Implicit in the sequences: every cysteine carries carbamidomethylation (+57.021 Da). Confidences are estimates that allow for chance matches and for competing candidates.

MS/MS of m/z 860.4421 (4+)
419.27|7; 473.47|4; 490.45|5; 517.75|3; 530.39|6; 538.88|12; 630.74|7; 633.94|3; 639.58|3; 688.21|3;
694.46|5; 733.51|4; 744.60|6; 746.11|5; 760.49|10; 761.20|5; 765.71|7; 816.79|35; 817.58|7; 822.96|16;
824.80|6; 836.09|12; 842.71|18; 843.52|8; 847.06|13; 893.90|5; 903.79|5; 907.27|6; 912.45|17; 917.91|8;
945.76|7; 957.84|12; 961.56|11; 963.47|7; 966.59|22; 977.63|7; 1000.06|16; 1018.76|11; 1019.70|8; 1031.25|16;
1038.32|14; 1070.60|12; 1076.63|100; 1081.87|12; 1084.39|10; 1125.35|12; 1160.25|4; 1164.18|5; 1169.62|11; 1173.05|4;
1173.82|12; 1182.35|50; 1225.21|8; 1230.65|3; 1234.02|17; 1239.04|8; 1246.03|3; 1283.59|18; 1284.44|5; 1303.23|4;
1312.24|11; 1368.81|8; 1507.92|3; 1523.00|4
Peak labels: 760.49 (y14(2+)) | 816.79 (y15(2+) +I) | 966.59 (y17(2+) +WL) | 1031.25 (y18(2+) +E) | 1125.35 (y20(2+) +ST) | 1182.35 (y21(2+) +N) | 1239.04 (y22(2+) +I) | 1312.24 (y23(2+) +F) | 917.91 (y24(3+) +Q) | 963.47 (b8) | 1076.63 (b9 +I) | 1507.92 (b13) | 1160.25 (b20(2+)) | 1081.87 (y19(2+) or b18(2+))
Top hit: QLYSPVQFINSTEWLIDQGVDHFIEIGPGK(+8.01)
Probability correct: 90%
PTMs: a heavy SILAC label on K30
Formula: C153[13C]6H236N36[15N]2O47
Matched intensity: 42%
Order taken from the database: Q1-V6, S11-T12, W14-L15, D17-V20, D21-K30

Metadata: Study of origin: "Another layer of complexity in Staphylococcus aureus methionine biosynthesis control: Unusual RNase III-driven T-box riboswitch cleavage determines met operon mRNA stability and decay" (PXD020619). This sample is of Staphylococcus aureus subsp. aureus str. Newman origin. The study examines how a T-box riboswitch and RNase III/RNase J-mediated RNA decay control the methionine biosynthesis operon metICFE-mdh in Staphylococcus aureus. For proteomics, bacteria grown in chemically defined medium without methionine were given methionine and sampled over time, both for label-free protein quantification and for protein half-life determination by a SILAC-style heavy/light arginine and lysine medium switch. Proteolysis: trypsin. Fragment tolerance: 0.5 m/z.